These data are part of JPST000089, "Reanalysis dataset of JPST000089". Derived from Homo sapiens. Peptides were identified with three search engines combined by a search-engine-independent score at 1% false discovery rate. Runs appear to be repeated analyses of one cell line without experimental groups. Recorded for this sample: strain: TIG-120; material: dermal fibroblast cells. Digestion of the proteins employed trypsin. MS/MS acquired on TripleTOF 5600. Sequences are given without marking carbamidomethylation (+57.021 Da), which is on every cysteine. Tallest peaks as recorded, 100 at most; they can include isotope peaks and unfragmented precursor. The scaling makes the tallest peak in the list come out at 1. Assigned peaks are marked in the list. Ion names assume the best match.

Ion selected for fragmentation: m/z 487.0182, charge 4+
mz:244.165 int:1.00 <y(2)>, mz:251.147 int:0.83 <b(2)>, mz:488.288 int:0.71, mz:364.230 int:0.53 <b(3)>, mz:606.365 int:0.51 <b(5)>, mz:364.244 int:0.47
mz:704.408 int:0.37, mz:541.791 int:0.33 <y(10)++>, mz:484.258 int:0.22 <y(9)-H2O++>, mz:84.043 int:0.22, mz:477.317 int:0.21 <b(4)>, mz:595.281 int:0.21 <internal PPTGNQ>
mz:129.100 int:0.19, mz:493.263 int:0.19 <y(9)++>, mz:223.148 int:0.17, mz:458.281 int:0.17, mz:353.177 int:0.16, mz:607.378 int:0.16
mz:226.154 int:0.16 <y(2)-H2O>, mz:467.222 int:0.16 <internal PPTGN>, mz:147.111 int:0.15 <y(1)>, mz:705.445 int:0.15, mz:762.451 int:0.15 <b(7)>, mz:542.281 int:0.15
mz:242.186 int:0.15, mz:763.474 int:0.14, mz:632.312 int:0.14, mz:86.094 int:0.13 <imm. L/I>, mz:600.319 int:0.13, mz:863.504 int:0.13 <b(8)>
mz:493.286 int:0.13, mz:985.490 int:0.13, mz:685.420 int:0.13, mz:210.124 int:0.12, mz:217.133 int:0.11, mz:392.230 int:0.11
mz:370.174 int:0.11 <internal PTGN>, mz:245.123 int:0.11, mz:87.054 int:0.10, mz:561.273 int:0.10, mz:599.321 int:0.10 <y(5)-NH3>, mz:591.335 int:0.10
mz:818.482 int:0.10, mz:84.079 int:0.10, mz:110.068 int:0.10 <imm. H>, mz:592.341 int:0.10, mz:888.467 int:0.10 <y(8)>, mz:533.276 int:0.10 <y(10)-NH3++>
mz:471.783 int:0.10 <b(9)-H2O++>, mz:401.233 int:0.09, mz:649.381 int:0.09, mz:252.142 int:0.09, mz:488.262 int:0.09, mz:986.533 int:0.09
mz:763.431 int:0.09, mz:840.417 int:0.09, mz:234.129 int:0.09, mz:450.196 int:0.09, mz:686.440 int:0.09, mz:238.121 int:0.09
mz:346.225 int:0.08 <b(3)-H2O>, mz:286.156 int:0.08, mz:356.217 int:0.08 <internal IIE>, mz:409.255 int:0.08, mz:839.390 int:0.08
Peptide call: LHIIEVGTPPTGNQPFPK
Posterior probability: 99%
Backbone bonds with an ion: 10 of 17 | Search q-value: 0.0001 | Protein match: Clathrin heavy chain 1 (CLTC, Q00610) | Neutral mass: 1944.044 Da